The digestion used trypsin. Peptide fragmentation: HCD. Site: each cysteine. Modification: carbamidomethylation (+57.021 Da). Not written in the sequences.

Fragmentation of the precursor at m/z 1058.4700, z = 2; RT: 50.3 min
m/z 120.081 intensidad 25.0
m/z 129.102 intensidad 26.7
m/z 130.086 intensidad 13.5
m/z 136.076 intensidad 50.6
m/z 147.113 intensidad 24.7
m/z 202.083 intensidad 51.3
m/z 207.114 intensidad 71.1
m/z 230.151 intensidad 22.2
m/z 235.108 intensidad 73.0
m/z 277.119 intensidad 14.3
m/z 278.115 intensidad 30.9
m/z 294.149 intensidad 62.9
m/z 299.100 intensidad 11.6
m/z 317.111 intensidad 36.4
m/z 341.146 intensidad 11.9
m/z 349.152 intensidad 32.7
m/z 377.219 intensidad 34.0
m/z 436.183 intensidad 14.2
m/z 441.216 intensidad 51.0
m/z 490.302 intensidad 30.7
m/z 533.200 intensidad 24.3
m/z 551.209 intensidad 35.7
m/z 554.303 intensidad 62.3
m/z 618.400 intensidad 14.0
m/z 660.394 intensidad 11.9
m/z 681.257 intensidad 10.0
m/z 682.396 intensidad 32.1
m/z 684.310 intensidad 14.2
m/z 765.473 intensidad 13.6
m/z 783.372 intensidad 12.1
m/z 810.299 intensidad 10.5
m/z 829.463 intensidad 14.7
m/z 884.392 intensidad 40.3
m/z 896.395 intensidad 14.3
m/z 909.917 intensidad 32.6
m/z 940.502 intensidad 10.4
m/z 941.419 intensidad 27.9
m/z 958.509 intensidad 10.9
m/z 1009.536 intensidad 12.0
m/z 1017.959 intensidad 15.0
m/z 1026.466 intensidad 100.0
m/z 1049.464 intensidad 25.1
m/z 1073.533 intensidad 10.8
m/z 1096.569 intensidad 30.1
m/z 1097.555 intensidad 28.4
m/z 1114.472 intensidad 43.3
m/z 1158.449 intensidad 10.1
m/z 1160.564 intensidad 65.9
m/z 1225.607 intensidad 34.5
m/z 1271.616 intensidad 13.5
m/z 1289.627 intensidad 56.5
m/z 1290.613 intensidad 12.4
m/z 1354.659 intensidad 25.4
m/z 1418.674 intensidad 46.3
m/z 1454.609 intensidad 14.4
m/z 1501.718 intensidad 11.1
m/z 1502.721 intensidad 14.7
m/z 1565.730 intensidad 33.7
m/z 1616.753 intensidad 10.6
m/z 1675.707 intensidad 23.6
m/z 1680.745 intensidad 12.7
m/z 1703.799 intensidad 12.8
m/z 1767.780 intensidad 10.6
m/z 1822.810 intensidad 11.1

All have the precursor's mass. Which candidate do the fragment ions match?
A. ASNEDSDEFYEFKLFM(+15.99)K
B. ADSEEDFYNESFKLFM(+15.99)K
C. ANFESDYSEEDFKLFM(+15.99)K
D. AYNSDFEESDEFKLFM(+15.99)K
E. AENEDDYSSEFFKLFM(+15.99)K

D, i.e. AYNSDFEESDEFKLFM(+15.99)K.

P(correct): 99%
Peaks accounted for:
1026.466: prec-CH4SO 2+
235.108: b2
207.114: a2
1160.564: y9
294.149: y2
554.303: y4
1289.627: y10
202.083: internal NS
441.216: y3
136.076: Y immonium
1418.674: y11
884.392: y14 2+
317.111: internal NSD
551.209: b5
1225.607: y10-CH4SO
377.219: y3-CH4SO
1565.730: y12
349.152: b3
682.396: y5
278.115: internal YN
490.302: y4-CH4SO
1096.569: y9-CH4SO
941.419: y15 2+
129.102: y1-H2O
1354.659: y11-CH4SO
1049.464: prec-H2O 2+
120.081: F immonium
147.113: y1
533.200: b5-H2O
1675.707: b14
230.151: y2-CH4SO
829.463: y6
1502.721: y12-CH4SO isotope
277.119: y2-NH3
436.183: b4
618.400: y5-CH4SO
765.473: y6-CH4SO
1271.616: y10-H2O
130.086: y1-NH3
1680.745: y13
783.372: y12 2+
1009.536: y8-CH4SO
299.100: internal NSD-H2O
1822.810: b15
1501.718: y12-CH4SO
958.509: y7
1073.533: y8
1767.780: y14
1616.753: y13-CH4SO
810.299: b7-NH3
940.502: y7-H2O
681.257: b6-NH3